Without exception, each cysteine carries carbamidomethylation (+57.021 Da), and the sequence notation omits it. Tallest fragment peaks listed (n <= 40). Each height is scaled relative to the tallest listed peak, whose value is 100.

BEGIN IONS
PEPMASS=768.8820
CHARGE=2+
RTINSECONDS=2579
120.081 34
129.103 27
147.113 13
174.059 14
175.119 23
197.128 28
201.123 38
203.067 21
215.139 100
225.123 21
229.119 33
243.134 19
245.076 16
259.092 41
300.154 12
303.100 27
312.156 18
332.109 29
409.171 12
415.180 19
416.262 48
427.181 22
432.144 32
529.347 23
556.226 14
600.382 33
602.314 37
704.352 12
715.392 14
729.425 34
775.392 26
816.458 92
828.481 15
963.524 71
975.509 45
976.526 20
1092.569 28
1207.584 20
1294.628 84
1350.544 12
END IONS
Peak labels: a2+ = 215.139, y8+ = 816.458, y12+ = 1294.628, y9+ = 963.524, y4+ = 416.262, int IS = 201.123, y7+ = 729.425, imm(F) = 120.081, y6+ = 600.382, int SDE = 332.109, y10+ = 1092.569, y5+ = 529.347, y1+ = 175.119, b4-H2O+ = 427.181, b2-H2O+ = 225.123, int SD = 203.067, b2+ = 243.134, b3-H2O+ = 312.156, int DE = 245.076, b5-H2O+ = 556.226
Leading candidate: EISDEFSEAIGALR (99%)
Precursor error: +1.8 ppm; Intensity explained: 63%; Backbone bonds with an ion: 9 of 13; Protein: EH domain-containing protein 2 (EHD2, Q9NZN4); Protein positions: 195-208; Organism: Homo sapiens; Neutral mass: 1535.749 Da; Residues the ladder does not order: E1-I2, S3-D4, G11-L13

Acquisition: The sample comes from Homo sapiens. The fragments were produced by HCD.